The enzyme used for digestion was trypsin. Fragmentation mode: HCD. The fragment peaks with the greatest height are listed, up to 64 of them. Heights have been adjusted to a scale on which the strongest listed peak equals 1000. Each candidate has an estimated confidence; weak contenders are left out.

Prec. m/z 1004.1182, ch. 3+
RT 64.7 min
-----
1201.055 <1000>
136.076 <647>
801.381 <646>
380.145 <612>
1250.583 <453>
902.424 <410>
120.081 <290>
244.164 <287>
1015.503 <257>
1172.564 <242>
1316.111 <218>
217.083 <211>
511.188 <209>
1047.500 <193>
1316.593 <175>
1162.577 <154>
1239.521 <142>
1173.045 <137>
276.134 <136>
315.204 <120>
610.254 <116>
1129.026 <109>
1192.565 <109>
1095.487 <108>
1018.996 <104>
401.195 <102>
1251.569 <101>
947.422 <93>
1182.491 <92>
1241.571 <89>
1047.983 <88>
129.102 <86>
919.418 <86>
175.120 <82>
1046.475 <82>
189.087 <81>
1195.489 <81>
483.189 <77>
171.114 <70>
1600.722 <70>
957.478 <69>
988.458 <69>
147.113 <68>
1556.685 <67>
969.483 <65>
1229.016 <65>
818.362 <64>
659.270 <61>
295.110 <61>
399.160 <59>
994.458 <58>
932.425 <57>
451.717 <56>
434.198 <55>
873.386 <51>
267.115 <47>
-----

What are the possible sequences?
TDYMVGSYGPRAEEYEFLTPMEEAPK
Estimated confidence: confident
Competing matches: nothing close

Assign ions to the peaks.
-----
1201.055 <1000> y21^2
136.076 <647> Y immonium
801.381 <646> y7
380.145 <612> b3
1250.583 <453> y22^2
902.424 <410> y8
120.081 <290> F immonium
244.164 <287> y2
1015.503 <257> y9
1172.564 <242> y20^2
1316.111 <218> y23^2
217.083 <211> b2
511.188 <209> b4
1047.500 <193> y18^2
1316.593 <175> ?
1162.577 <154> y10
1239.521 <142> ?
1173.045 <137> ?
276.134 <136> ?
315.204 <120> y3
610.254 <116> b5
1129.026 <109> y19^2
1192.565 <109> ?
1095.487 <108> ?
1018.996 <104> y17^2
401.195 <102> y7^2
1251.569 <101> ?
947.422 <93> ?
1182.491 <92> ?
1241.571 <89> y22-H2O^2
1047.983 <88> ?
129.102 <86> y1-H2O
919.418 <86> ?
175.120 <82> ?
1046.475 <82> ?
189.087 <81> a2
1195.489 <81> ?
483.189 <77> a4
171.114 <70> ?
1600.722 <70> ?
957.478 <69> ?
988.458 <69> ?
147.113 <68> y1
1556.685 <67> b14
969.483 <65> ?
1229.016 <65> ?
818.362 <64> ?
659.270 <61> ?
295.110 <61> internal YM
399.160 <59> ?
994.458 <58> ?
932.425 <57> ?
451.717 <56> y8^2
434.198 <55> ?
873.386 <51> ?
267.115 <47> internal YM-CO
-----

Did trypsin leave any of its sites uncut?
Yes: after R11 (1 in all).

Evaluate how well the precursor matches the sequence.
Using the theoretical m/z of 1004.1210, one obtains an error of -2.8 ppm.

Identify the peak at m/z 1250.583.
You are looking at y22^2 at m/z 1250.583, which corresponds to the last 22 residues (VGSYGPRAEEYEFLTPMEEAPK), charge 2+.

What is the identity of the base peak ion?
m/z 1201.055 corresponds to y21^2, i.e. the last 21 residues (GSYGPRAEEYEFLTPMEEAPK), charge 2+.